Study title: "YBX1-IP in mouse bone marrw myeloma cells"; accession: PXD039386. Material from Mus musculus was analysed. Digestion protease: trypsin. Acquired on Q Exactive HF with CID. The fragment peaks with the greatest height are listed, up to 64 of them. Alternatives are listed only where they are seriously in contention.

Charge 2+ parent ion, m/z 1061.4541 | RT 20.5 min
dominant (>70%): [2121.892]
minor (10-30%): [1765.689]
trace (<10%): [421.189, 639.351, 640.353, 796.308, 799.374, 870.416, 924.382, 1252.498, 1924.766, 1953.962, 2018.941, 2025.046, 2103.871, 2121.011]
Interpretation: VVGTPNAC[Carbamidomethyl]APC[Carbamidomethyl]AGAGAC[Carbamidomethyl]SGGC[Carbamidomethyl]K
Estimated probability: 90%
Calculated monoisotopic mass: 2120.8860 Da
Error: +3.6 ppm
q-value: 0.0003
Organism: Mus musculus
Observed mass: 2120.894 Da
Termini: one end was not made by the enzyme
Residues the ladder does not order: V1-T4, P5-A7, P10-A12, G13-A14, G15-S18, G19-K22
Marked peaks: 421.189 -> y_4+, 796.308 -> y_8+, 924.382 -> y_10+, 1252.498 -> y_13+, 1765.689 -> y_18+, 639.351 -> b_7+, 799.374 -> b_8+, 870.416 -> b_9+, 2121.892 -> prec+